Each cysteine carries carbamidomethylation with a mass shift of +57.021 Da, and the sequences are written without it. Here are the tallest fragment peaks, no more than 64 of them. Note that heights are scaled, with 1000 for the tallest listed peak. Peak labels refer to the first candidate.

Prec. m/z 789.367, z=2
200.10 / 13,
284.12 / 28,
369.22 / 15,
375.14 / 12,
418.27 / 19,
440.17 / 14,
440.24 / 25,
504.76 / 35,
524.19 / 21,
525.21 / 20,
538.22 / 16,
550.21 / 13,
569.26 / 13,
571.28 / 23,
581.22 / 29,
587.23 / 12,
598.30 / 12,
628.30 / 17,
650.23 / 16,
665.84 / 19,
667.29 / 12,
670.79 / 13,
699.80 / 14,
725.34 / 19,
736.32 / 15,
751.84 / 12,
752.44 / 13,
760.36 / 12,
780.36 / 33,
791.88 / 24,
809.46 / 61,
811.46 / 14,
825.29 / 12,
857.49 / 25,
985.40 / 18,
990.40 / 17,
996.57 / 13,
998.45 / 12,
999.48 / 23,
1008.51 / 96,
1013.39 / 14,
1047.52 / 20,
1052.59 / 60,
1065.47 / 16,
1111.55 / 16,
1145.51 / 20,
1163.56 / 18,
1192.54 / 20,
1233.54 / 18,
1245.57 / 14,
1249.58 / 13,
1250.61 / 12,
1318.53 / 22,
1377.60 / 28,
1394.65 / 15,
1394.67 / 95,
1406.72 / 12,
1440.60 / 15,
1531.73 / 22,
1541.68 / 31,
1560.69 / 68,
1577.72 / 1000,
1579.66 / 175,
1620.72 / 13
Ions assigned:
mz,ion
1577.72,p
1008.51,y9-NH3
504.76,y9-NH3²⁺
780.36,p-H2O²⁺
1318.53,b13
418.27,y4
725.34,y13²⁺
985.40,a10
1013.39,b10
200.10,b3
1249.58,y11
Suggested sequence: AGAESDGQFQFTGIK, carrying a sodium ion in place of a proton (+21.982 Da) at an undetermined site
Reliability: 0.40
Runners-up: nothing close
Neutral mass: 1576.719 Da

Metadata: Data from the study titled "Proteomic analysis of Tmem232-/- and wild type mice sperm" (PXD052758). This sample is of Mus musculus origin. Sample details: material: sperm from caudal epididymis; time: 8 weeks old; multiplexed genotypes: Tmem232 knockout and wild type. For digestion, trypsin was used. Instrument = timsTOF Pro. These are deconvoluted peaks, so an ion of higher charge, the precursor included, can appear at its 1+ m/z.